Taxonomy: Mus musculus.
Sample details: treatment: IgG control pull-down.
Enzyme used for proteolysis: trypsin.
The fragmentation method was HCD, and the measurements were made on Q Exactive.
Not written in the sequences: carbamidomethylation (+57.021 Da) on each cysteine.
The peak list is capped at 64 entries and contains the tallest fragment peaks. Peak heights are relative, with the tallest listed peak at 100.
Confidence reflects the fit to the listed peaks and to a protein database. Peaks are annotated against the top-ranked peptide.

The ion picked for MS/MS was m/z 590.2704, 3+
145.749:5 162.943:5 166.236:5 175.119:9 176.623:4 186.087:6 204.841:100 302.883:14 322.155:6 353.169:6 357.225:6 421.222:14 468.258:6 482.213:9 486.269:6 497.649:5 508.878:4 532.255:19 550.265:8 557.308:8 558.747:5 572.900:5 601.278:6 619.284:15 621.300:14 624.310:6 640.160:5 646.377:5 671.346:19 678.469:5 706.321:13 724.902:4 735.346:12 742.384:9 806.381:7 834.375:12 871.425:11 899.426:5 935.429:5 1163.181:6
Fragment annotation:
175.119,y1 +R
322.155,y2 +M[+15.9949]
421.222,y3 +V
550.265,y4 +E
621.300,y5 +A
735.346,y6 +N
806.381,y7 +A
935.429,y8 +E
532.255,b4
619.284,b5 +S
706.321,b6 +S
834.375,b7 +Q
482.213,b8^2 +E
357.225,y3-CH4SO
486.269,y4-CH4SO
557.308,y5-CH4SO
671.346,y6-CH4SO
742.384,y7-CH4SO
871.425,y8-CH4SO
468.258,b4-CH4SO
601.278,b5-H2O
899.426,b8-CH4SO
Suggested sequence: M[+15.9949]RVESSQEANAEVM[+15.9949]R - high, 99%
Modifications: oxidation on M1 and oxidation on M14 | Molecular formula: C68H117N23O28S2 | Calculated monoisotopic mass: 1767.7880 Da | Protein's organism: Mus musculus | Neutral mass: 1767.789 Da